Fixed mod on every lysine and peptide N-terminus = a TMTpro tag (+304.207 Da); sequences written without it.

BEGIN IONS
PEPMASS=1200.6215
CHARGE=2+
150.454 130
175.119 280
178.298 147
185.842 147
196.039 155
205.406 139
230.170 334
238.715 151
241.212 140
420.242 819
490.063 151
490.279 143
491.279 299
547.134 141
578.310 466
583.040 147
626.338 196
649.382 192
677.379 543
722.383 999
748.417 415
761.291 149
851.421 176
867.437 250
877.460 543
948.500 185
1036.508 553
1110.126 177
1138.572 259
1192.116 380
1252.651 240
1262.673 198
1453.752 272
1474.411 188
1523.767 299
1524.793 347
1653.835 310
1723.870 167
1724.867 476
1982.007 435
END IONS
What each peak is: 175.119 (y1 +R), 722.383 (y6), 851.421 (y7 +E), 1036.508 (y9 +GQ), 1262.673 (y11 +LL), 1723.870 (y15), 420.242 (b1 +D), 491.279 (b2 +A), 578.310 (b3 +S), 677.379 (b4 +V), 748.417 (b5 +A), 877.460 (b6 +E), 948.500 (b7 +A), 1138.572 (b8 +W[+3.9949]), 649.382 (a4), 1192.116 (p-NH3++)
Match: DASVAEAW[+3.9949]LLGQEPYLSSR (0.90)
Modified residues: oxidation to kynurenine on W8
Formula: C100[13C]7H167N25[15N]2O35
Monoisotopic mass: 2399.2293 Da
Mass error: -0.4 ppm
Explained intensity: 55%
Source protein: Spectrin beta chain, non-erythrocytic 1 (Sptbn1, Q62261)
Position in protein: 2025-2043
Taxon: Mus musculus

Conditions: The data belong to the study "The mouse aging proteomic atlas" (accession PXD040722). The sample analysed here came from Mus musculus. Experimental condition: strain: C57BL/6J; genotype: wild type; mixed in run: ages 6, 15, 24 and 30 months. Protease: trypsin. Measurements were performed with Orbitrap Fusion Lumos as the instrument.